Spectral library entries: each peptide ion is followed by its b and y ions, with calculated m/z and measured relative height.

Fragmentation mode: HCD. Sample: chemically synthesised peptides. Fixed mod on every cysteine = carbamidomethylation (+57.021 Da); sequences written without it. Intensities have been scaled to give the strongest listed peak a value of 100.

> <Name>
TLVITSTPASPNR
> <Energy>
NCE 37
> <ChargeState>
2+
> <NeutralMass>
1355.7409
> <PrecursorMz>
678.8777
m/z,Intensity,ion
215.139,100,b2
641.337,68,y6
930.464,60,y9
314.207,40,b3
829.416,40,y8
1043.548,40,y10
742.384,23,y7
1142.616,17,y11
386.215,9,y3
175.119,7,y1
473.247,7,y4
321.172,4,y6 2+
427.292,3,b4
544.284,3,y5
528.339,1,b5

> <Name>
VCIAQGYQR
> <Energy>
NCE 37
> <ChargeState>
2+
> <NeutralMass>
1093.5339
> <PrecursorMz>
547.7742
m/z,Intensity,ion
722.358,100,y6
260.106,78,b2
835.442,76,y7
523.262,34,y4
651.321,30,y5
175.119,18,y1
995.473,13,y8
373.190,8,b3
303.178,5,y2
466.241,4,y3
444.228,2,b4

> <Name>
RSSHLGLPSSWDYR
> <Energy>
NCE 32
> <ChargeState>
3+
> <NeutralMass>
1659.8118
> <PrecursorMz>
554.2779
m/z,Intensity,ion
319.672,100,b6 2+
910.405,88,y7
338.182,55,y2
468.231,46,b4
638.337,32,b6
751.421,32,b7
813.353,32,y6
455.706,26,y7 2+
234.619,17,b4 2+
726.321,17,y5
291.161,16,b5 2+
376.214,15,b7 2+
1080.511,12,y9
175.119,5,y1
453.209,4,y3
581.315,4,b5
1023.489,3,y8
331.172,2,b3
662.326,2,b12 2+

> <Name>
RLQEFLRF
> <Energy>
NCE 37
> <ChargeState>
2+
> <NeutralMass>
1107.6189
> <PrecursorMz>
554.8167
m/z,Intensity,ion
527.294,100,b4
674.362,97,b5
787.446,68,b6
166.086,61,y1
472.277,45,b7 2+
839.441,45,y6
952.525,41,y7
582.340,32,y4
435.271,22,y3
711.382,20,y5
398.251,18,b3
270.192,12,b2
322.187,11,y2
264.150,6,b4 2+
337.685,3,b5 2+

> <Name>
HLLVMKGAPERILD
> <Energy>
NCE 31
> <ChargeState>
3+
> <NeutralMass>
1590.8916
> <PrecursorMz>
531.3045
m/z,Intensity,ion
742.409,100,y6
870.468,74,y8
251.150,57,b2
371.708,57,y6 2+
671.382,49,y12 2+
425.752,37,b8 2+
594.343,36,b5
727.924,23,y13 2+
364.234,20,b3
499.785,18,y9 2+
390.233,13,b7 2+
565.305,13,y10 2+
813.446,13,y7
614.840,11,y11 2+
722.438,9,b6
998.563,8,y9
516.314,7,y4
645.357,7,y5
850.497,5,b8
1129.603,5,y10
134.045,4,y1
247.129,4,y2
474.278,4,b9 2+
616.850,4,b11 2+
407.227,3,y7 2+
729.934,3,b13 2+
361.723,2,b6 2+
673.392,2,b12 2+
779.460,2,b7

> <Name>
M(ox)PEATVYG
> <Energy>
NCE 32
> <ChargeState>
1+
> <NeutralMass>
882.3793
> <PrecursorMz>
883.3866
m/z,Intensity,ion
245.095,100,b2
374.138,75,b3
445.175,75,b4
546.223,74,b5
645.291,29,b6
239.103,13,y2
736.351,12,y7

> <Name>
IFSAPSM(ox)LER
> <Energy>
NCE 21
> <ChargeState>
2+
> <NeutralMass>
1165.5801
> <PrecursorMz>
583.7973
m/z,Intensity,ion
906.435,100,y8
748.366,78,y6
261.160,55,b2
374.687,16,y6 2+
819.403,16,y7
348.192,15,b3
527.255,15,y9 2+
419.229,11,b4
453.721,11,y8 2+
1053.503,7,y9
410.205,5,y7 2+
175.119,2,y1
651.313,2,y5
304.162,1,y2
417.246,1,y3

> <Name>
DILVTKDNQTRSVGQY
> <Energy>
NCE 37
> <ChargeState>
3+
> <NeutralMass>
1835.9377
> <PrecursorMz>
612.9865
m/z,Intensity,ion
229.118,100,b2
182.081,60,y1
342.202,44,b3
1167.539,25,y10
1052.512,17,y9
810.410,15,y7
698.844,14,y12 2+
648.321,13,y11 2+
709.363,9,y6
804.921,7,y14 2+
748.379,6,y13 2+
1295.634,5,y11
441.271,4,b4
466.230,4,y4
938.469,4,y8
1396.682,4,y12
367.161,3,y3
542.318,3,b5
686.365,3,b12 2+
310.140,2,y2
828.439,2,b15 2+
764.410,1,b14 2+

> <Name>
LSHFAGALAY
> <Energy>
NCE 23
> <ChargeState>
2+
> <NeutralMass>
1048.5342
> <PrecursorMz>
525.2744
m/z,Intensity,ion
182.081,100,y1
253.118,80,y2
797.430,74,b8
868.468,68,b9
434.737,31,b9 2+
684.346,30,b7
399.219,22,b8 2+
366.202,5,y3
556.288,5,b5
485.251,3,b4
338.182,2,b3
342.677,2,b7 2+
613.309,2,b6

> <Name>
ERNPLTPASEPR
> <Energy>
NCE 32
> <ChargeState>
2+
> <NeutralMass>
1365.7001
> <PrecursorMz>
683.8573
m/z,Intensity,ion
272.172,100,y2
1095.543,46,b10
619.336,31,y11 2+
967.521,21,y9
656.336,18,y6
400.194,13,b3
286.151,11,b2
1081.564,11,y10
175.119,7,y1
711.378,7,b6
757.384,6,y7
966.500,5,b9
610.331,3,b5
870.468,2,y8
879.468,2,b8
484.264,1,y9 2+
1192.596,1,b11

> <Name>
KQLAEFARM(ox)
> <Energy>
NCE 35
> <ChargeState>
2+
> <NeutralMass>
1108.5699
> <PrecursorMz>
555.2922
m/z,Intensity,ion
853.424,100,y7
740.340,75,y6
166.053,64,y1
981.482,41,y8
540.260,34,y4
669.302,34,y5
257.161,27,b2
370.245,23,b3
393.191,11,y3
322.154,7,y2
472.769,7,b8 2+
788.430,7,b7
441.282,5,b4
570.325,5,b5